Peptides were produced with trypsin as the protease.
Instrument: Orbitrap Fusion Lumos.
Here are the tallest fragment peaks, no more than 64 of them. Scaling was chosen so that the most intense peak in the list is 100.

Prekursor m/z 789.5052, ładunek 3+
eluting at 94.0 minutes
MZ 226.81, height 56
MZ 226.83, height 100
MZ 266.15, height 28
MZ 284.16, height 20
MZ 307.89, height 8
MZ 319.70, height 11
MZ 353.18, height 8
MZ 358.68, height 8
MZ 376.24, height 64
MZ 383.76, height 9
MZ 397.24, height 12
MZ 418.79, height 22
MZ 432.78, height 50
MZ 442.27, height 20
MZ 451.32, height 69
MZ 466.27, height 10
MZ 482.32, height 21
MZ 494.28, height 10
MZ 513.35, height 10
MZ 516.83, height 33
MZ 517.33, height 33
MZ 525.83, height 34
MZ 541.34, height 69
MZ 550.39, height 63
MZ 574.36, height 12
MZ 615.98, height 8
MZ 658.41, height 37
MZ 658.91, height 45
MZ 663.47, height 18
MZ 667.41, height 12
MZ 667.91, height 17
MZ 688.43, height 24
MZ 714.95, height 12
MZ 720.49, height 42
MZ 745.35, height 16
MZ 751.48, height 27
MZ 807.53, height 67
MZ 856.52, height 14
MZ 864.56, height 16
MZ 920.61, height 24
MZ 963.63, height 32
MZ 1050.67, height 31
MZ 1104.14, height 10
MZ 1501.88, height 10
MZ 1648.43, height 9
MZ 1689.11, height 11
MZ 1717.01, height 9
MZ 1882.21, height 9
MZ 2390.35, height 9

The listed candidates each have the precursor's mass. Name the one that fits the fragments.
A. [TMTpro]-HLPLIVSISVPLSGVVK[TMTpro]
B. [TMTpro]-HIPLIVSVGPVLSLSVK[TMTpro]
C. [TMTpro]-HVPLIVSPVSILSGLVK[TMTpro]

It's C: [TMTpro]-HVPLIVSPVSILSGLVK[TMTpro].

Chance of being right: 0.99
Peak assignments:
* 266.15 = int. VSP-H2O
* 284.16 = int. VSP
* 319.70 = b(3)(2+)
* 376.24 = b(4)(2+)
* 397.24 = int. IVSP
* 432.78 = b(5)(2+)
* 442.27 = b(1)
* 451.32 = y(1)
* 482.32 = b(6)(2+)
* 513.35 = a(2)
* 516.83 = b(7)-H2O(2+)
* 517.33 = b(7)-H2O(2+) 13C
* 525.83 = b(7)(2+)
* 541.34 = b(2)
* 550.39 = y(2)
* 574.36 = b(8)(2+)
* 658.41 = b(10)-H2O(2+)
* 658.91 = b(10)-H2O(2+) 13C
* 663.47 = y(3)
* 667.41 = b(10)(2+)
* 667.91 = b(10)(2+) 13C
* 714.95 = b(11)-H2O(2+)
* 720.49 = y(4)
* 751.48 = b(4)
* 807.53 = y(5)
* 864.56 = b(5)
* 920.61 = y(6)
* 963.63 = b(6)
* 1050.67 = b(7)